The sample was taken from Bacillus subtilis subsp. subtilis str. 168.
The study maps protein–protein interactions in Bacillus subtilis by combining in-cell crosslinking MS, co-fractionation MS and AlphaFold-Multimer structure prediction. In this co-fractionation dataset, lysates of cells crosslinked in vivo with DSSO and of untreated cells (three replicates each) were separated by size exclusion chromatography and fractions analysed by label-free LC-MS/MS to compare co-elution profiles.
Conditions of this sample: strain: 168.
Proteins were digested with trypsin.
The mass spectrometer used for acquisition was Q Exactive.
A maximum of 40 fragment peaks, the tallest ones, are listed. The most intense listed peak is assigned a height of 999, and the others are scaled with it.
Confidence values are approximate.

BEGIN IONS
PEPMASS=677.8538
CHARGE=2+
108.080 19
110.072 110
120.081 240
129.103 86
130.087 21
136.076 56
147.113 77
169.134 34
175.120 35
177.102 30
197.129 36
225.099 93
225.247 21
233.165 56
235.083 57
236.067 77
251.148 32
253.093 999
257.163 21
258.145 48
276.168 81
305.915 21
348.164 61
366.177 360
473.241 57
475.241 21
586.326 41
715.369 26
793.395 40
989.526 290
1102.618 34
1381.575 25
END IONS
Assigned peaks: immonium H at 110.072; immonium F at 120.081; y1-H2O at 129.103; y1-NH3 at 130.087; y1 at 147.113; internal PV-CO at 169.134; internal PV at 197.129; a2 at 225.099; b2-H2O at 235.083; internal HL at 251.148; b2 at 253.093; y2-H2O at 257.163; y2-NH3 at 258.145; b3-H2O at 348.164; b3 at 366.177; internal PVFE at 473.241; internal PVFEL at 586.326; internal PVFELE at 715.369; y6 at 793.395; y8 at 989.526; y9 at 1102.618
Proposed sequence: DHLPVFELEQK
Assignment confidence: fairly confident
PTMs: none | Molecular formula: C62H95N15O19 | Calculated mass: 1353.6929 Da | Error: +0.1 ppm | Matched intensity: 86% | Cleavages seen: 4 of 10 | Protein match: Putative sigma L-dependent transcriptional regulator YqiR (yqiR, P54529)